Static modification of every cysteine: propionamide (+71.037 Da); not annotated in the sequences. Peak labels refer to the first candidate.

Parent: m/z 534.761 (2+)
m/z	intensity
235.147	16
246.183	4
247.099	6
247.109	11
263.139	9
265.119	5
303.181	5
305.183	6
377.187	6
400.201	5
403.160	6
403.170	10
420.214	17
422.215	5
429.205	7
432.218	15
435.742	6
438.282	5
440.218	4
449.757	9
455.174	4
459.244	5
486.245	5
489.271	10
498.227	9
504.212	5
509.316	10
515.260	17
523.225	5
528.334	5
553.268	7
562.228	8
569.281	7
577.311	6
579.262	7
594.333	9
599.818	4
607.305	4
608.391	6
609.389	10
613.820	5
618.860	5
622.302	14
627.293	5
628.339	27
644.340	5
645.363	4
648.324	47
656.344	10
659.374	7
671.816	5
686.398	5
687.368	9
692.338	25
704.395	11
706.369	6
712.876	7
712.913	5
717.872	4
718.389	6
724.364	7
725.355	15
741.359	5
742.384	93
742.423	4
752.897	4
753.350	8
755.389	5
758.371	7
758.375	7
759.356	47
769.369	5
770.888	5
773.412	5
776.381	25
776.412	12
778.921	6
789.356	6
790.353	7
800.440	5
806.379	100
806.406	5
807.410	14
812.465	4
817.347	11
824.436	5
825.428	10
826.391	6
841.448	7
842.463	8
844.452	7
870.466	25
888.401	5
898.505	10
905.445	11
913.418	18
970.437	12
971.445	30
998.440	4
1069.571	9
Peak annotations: a2 at 235.147, b2 at 263.139, y2 at 303.181, b3 at 377.187, y3 at 432.218, y4-CH4SO at 515.260, y4-NH3 at 562.228, y4 at 579.262, y5-CH4SO at 628.339, y5 at 692.338, y6-CH4SO at 742.384, y6-NH3 at 789.356, y6 at 806.379, y7-CH4SO at 841.448, y7 at 905.445
Match: YVNLM(ox)EQR
Probability correct: 99%
Runners-up: none found
Modifications: oxidation on M5
Monoisotopic mass: 1067.5070 Da
Backbone bonds with an ion: 6 of 7
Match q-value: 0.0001
From protein: 1-phosphatidylinositol 4,5-bisphosphate phosphodiesterase beta-1 (PLCB1, Q9NQ66)
Protein positions: 816-823
Organism: Homo sapiens
Measured neutral mass: 1067.507 Da
Stretches of unproven order: Q7-R8

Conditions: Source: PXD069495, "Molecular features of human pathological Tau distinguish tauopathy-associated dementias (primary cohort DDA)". The sample originates from Homo sapiens. Recorded for this sample: material: cerebral cortex; clinical group: chronic traumatic encephalopathy; extract: sarkosyl-insoluble fraction. Enzyme: trypsin. The instrument in this experiment was timsTOF Pro.